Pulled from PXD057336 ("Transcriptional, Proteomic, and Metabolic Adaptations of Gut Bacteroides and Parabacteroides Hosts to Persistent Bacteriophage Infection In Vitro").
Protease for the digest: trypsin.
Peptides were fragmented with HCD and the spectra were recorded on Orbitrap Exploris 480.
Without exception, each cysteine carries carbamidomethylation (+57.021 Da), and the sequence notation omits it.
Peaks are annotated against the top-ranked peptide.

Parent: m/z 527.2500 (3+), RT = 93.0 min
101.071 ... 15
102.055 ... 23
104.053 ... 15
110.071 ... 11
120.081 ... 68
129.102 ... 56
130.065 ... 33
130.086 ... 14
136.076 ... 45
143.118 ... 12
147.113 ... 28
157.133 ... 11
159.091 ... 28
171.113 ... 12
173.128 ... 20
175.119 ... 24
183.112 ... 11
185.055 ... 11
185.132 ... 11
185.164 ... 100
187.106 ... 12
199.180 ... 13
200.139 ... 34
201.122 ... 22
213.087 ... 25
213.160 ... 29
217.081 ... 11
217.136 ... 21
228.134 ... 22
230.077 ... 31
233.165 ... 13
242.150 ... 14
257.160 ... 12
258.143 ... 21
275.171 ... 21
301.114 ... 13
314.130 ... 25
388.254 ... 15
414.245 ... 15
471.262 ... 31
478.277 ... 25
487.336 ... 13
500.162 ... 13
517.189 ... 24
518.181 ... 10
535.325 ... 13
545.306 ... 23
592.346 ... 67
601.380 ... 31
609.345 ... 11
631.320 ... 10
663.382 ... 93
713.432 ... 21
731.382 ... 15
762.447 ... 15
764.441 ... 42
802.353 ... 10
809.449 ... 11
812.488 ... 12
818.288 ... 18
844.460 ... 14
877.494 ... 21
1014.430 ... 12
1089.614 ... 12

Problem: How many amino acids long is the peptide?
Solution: The peptide is 14 residues long.

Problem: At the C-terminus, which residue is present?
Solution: K, that is, lysine.

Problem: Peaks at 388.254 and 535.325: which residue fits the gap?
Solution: With a residue mass of 147.068, phenylalanine (F) matches the gap of 147.071.

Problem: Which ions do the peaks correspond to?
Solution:
* 101.071 = imm Q
* 120.081 = imm F
* 129.102 = y(1)-H2O
* 130.086 = y(1)-NH3
* 147.113 = y(1)
* 159.091 = imm W
* 228.134 = internal-VAG
* 230.077 = b(2)
* 257.160 = y(2)-H2O
* 258.143 = y(2)-NH3
* 275.171 = y(2)
* 301.114 = b(3)
* 388.254 = y(3)
* 500.162 = b(5)-NH3
* 517.189 = b(5)
* 535.325 = y(4)
* 592.346 = y(5)
* 631.320 = y(11)-H2O 2+
* 663.382 = y(6)
* 762.447 = y(7)
* 818.288 = b(7)

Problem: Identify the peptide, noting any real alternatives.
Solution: DNADTWDVAGFIQK (confident)

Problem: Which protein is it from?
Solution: Uncharacterized protein (DWW10_15405, A0A412Y3U2, Bacteroides intestinalis), residues 72 to 85; number of other genes with the same peptide: 4.

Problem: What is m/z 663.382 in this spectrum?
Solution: The signal at m/z 663.382 corresponds to y(6), namely the last 6 residues (AGFIQK), charge 1+.